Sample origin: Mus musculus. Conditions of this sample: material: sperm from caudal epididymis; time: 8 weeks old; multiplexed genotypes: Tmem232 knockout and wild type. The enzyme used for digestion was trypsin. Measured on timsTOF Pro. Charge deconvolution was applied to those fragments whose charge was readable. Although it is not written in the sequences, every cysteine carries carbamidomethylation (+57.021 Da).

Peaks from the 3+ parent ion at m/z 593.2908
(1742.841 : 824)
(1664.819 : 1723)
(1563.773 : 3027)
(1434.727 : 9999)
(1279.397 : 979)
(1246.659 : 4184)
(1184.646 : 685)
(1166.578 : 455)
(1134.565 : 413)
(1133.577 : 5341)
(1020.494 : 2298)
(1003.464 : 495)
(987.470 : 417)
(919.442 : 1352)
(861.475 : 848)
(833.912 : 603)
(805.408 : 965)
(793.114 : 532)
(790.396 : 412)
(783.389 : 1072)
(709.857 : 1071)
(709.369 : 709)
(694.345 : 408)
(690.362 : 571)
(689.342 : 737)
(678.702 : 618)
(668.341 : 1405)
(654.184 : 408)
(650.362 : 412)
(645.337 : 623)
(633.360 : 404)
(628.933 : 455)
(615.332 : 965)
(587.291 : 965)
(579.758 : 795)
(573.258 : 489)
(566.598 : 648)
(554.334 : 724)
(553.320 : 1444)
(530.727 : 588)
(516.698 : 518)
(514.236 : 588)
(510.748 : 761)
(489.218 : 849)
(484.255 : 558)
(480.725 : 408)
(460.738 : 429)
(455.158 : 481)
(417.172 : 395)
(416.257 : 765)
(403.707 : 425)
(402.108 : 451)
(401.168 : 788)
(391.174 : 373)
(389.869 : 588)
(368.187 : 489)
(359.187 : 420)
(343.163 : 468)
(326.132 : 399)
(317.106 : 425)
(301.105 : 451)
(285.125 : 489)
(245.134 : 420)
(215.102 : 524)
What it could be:
  (+42.01)-ATEGMILTNHDHQIR - confident
Modifications: acetylation on the N-terminus; Backbone bonds with an ion: 12 of 14; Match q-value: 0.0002; Source protein: Gephyrin (Gphn, Q8BUV3); Location: 2-16; Observed mass: 1776.851 Da; Residues the ladder does not order: Q13-R15
Assignments:
(1742.841 : 824) <unassigned>
(1664.819 : 1723) <y14>
(1563.773 : 3027) <y13>
(1434.727 : 9999) <y12>
(1279.397 : 979) <unassigned>
(1246.659 : 4184) <y10>
(1184.646 : 685) <unassigned>
(1166.578 : 455) <unassigned>
(1134.565 : 413) <unassigned>
(1133.577 : 5341) <y9>
(1020.494 : 2298) <y8>
(1003.464 : 495) <y8-17>
(987.470 : 417) <unassigned>
(919.442 : 1352) <y7>
(861.475 : 848) <unassigned>
(833.912 : 603) <unassigned>
(805.408 : 965) <y6>
(793.114 : 532) <unassigned>
(790.396 : 412) <unassigned>
(783.389 : 1072) <unassigned>
(709.857 : 1071) <unassigned>
(709.369 : 709) <unassigned>
(694.345 : 408) <unassigned>
(690.362 : 571) <unassigned>
(689.342 : 737) <unassigned>
(678.702 : 618) <unassigned>
(668.341 : 1405) <y5>
(654.184 : 408) <unassigned>
(650.362 : 412) <unassigned>
(645.337 : 623) <unassigned>
(633.360 : 404) <unassigned>
(628.933 : 455) <unassigned>
(615.332 : 965) <y10-17^2>
(587.291 : 965) <p-18^3>
(579.758 : 795) <unassigned>
(573.258 : 489) <unassigned>
(566.598 : 648) <unassigned>
(554.334 : 724) <unassigned>
(553.320 : 1444) <y4>
(530.727 : 588) <unassigned>
(516.698 : 518) <unassigned>
(514.236 : 588) <unassigned>
(510.748 : 761) <y8^2>
(489.218 : 849) <unassigned>
(484.255 : 558) <unassigned>
(480.725 : 408) <unassigned>
(460.738 : 429) <unassigned>
(455.158 : 481) <unassigned>
(417.172 : 395) <unassigned>
(416.257 : 765) <y3>
(403.707 : 425) <unassigned>
(402.108 : 451) <unassigned>
(401.168 : 788) <b4>
(391.174 : 373) <unassigned>
(389.869 : 588) <unassigned>
(368.187 : 489) <unassigned>
(359.187 : 420) <unassigned>
(343.163 : 468) <unassigned>
(326.132 : 399) <b3-18>
(317.106 : 425) <unassigned>
(301.105 : 451) <unassigned>
(285.125 : 489) <unassigned>
(245.134 : 420) <internal MI>
(215.102 : 524) <b2>